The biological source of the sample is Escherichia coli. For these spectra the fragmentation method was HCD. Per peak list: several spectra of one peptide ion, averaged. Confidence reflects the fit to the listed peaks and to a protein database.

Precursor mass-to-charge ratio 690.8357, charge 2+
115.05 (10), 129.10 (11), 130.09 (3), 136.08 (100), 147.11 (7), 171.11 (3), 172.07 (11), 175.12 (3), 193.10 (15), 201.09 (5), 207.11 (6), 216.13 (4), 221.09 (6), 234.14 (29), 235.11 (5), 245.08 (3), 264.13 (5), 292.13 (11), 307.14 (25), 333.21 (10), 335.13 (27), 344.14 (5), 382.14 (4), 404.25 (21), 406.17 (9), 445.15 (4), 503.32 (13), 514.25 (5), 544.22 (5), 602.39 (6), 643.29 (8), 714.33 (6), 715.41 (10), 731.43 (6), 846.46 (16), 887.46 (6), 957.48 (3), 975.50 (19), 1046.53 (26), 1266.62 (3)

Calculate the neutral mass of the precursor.
Subtract 1.00728 from the m/z and multiply the result by 2: 1379.657 Da.

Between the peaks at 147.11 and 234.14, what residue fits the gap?
With a residue mass of 87.03, serine (S) matches the gap of 87.03.

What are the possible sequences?
[+43.0058]-AGYAEDEVVAVSK - almost certain

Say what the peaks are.
Y immonium 136.08, y2 234.14, b3 335.13, y10 1046.53, a3 307.14, y4 404.25, y9 975.50, y8 846.46, int. GY-CO 193.10, y5 503.32, b2 172.07, int. GYA 292.13, y1-H2O 129.10, y3 333.21, b1 115.05, b4 406.17, y1 147.11, y6 602.39, int. GY 221.09, int. YA-CO 207.11, y7 731.43, int. YA 235.11, int. AE 201.09, int. DEV 344.14, y2-H2O 216.13, int. AEDE 445.15, y9-H2O 957.48, y1-NH3 130.09, int. VA 171.11, int. ED 245.08, y12 1266.62

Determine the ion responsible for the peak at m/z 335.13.
You are looking at b3 at m/z 335.13, which corresponds to the first 3 residues (AGY), charge 1+.

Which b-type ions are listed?
b1, b2, b3 and b4.